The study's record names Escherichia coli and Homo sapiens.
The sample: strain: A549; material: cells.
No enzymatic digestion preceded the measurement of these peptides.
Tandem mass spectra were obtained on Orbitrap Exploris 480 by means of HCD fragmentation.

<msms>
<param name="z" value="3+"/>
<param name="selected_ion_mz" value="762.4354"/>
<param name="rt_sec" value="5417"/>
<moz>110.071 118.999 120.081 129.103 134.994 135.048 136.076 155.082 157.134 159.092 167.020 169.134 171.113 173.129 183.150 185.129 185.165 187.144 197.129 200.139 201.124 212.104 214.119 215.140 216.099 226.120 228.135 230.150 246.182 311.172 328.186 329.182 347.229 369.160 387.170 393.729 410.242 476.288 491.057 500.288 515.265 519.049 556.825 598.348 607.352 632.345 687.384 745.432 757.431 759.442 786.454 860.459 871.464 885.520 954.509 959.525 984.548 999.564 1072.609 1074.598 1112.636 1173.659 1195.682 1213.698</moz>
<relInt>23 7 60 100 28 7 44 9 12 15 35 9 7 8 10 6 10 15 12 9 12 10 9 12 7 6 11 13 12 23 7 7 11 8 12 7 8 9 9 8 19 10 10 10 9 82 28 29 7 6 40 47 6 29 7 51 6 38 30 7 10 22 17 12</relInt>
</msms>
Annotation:
mz,ion
246.182,y2
347.229,y3
632.345,y6
745.432,y7
860.459,y8
959.525,y9
1072.609,y10
1173.659,y11
476.288,b4
687.384,b6
786.454,b7
393.729,b7++
885.520,b8
999.564,b9
500.288,b9++
556.825,b10++
1213.698,b11
607.352,b11++
1195.682,b11-H2O
598.348,b11-H2O++
155.082,internal PG
187.144,internal LT-CO
197.129,internal LT-H2O
200.139,internal NL-CO
212.104,internal PN
214.119,internal NV
215.140,internal LT
228.135,internal NL
230.150,internal TK
311.172,internal PNV
328.186,internal LVD
329.182,internal NLT
387.170,internal PGMT
410.242,internal PNVV
515.265,internal PGMTK
120.081,imm F
Peptide: KIFSPNVVNLTLVDLPGMTKV (0.99)
Modifications: none
Formula: C105H177N25O29S
Monoisotopic mass: 2284.2865 Da
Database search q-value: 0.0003